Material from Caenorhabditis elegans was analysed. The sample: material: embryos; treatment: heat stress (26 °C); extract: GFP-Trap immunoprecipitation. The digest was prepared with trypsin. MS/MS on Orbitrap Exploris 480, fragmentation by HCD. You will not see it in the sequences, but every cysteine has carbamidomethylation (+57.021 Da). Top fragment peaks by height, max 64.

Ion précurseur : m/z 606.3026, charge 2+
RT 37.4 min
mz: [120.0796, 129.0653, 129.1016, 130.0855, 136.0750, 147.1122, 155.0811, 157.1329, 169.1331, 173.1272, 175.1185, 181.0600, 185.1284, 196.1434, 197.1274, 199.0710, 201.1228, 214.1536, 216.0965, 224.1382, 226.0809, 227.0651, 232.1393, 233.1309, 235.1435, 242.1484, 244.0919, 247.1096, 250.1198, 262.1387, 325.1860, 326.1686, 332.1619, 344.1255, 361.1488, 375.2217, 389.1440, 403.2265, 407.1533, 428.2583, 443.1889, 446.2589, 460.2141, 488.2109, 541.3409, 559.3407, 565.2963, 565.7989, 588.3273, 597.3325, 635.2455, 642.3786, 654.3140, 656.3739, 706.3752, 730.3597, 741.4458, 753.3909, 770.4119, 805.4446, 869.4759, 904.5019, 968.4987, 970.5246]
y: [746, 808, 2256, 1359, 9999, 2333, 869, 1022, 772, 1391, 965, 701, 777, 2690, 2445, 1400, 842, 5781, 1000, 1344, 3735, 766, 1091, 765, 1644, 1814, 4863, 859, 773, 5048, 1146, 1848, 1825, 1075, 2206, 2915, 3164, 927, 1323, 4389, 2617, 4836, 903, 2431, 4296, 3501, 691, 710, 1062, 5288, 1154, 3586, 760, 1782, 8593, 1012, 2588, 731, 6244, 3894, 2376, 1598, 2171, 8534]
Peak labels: 129.1016 -> y1-H2O | 130.0855 -> y1-NH3 | 136.0750 -> immonium Y | 147.1122 -> y1 | 157.1329 -> IA-CO internal | 185.1284 -> IA internal | 216.0965 -> a2 | 226.0809 -> b2-H2O | 227.0651 -> b2-NH3 | 244.0919 -> b2 | 247.1096 -> VM[+15.9949] internal | 262.1387 -> y2 | 332.1619 -> M[+15.9949]IA internal | 375.2217 -> y3 | 389.1440 -> b3-H2O | 403.2265 -> y7 2+ | 407.1533 -> b3 | 446.2589 -> y4 | 488.2109 -> b4-H2O | 559.3407 -> y5 | 635.2455 -> b5-H2O | 642.3786 -> y6-CH4SO | 706.3752 -> y6 | 741.4458 -> y7-CH4SO | 805.4446 -> y7 | 968.4987 -> y8
Call: ENYVM[+15.9949]IAIDK
Probability correct: 0.99
Intensity explained: 50%
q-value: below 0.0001
Protein: ATP-dependent RNA helicase glh-1 (glh-1, P34689)
Precursor neutral mass: 1210.591 Da
Residues whose order the peaks leave open: E1-N2